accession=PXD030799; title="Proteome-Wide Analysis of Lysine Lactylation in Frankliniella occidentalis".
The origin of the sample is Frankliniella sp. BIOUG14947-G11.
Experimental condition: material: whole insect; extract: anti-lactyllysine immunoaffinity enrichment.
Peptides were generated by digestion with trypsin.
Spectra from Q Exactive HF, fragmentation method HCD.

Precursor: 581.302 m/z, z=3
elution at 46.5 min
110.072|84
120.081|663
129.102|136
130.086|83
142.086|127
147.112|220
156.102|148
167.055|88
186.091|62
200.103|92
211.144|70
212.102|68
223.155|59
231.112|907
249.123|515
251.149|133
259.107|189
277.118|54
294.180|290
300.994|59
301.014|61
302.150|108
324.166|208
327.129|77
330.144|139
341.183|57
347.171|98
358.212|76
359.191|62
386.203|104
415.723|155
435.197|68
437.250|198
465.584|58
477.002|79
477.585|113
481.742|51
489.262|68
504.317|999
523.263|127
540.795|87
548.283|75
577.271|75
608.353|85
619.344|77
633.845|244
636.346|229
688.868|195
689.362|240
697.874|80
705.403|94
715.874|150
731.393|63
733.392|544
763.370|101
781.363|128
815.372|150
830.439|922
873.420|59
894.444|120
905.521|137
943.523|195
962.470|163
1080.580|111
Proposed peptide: EFAQK[Carboxymethyl]HLPNDPLFK - medium, 75%
Identified fragments:
110.072|84 <immonium H>
120.081|663 <immonium F>
129.102|136 <y1-H2O>
130.086|83 <y1-NH3>
142.086|127 <none>
147.112|220 <y1>
156.102|148 <none>
167.055|88 <none>
186.091|62 <none>
200.103|92 <AQ internal>
211.144|70 <LP internal>
212.102|68 <PN internal>
223.155|59 <HL-CO internal>
231.112|907 <none>
249.123|515 <a2>
251.149|133 <HL internal>
259.107|189 <b2-H2O>
277.118|54 <b2>
294.180|290 <y2>
300.994|59 <none>
301.014|61 <none>
302.150|108 <none>
324.166|208 <K[Carboxymethyl]H internal>
327.129|77 <PND internal>
330.144|139 <b3-H2O>
341.183|57 <none>
347.171|98 <FAQ internal>
358.212|76 <PLF internal>
359.191|62 <none>
386.203|104 <AQK[Carboxymethyl] internal>
415.723|155 <y7++>
435.197|68 <none>
437.250|198 <K[Carboxymethyl]HL internal>
465.584|58 <y11+++>
477.002|79 <none>
477.585|113 <none>
481.742|51 <none>
489.262|68 <y12+++>
504.317|999 <y4>
523.263|127 <AQK[Carboxymethyl]H internal>
540.795|87 <y9++>
548.283|75 <none>
577.271|75 <none>
608.353|85 <none>
619.344|77 <y5>
633.845|244 <y10++>
636.346|229 <none>
688.868|195 <y11-H2O++>
689.362|240 <y11-NH3++>
697.874|80 <y11++>
705.403|94 <none>
715.874|150 <none>
731.393|63 <none>
733.392|544 <y6>
763.370|101 <none>
781.363|128 <b6-H2O>
815.372|150 <none>
830.439|922 <y7>
873.420|59 <none>
894.444|120 <b7-H2O>
905.521|137 <none>
943.523|195 <y8>
962.470|163 <none>
1080.580|111 <y9>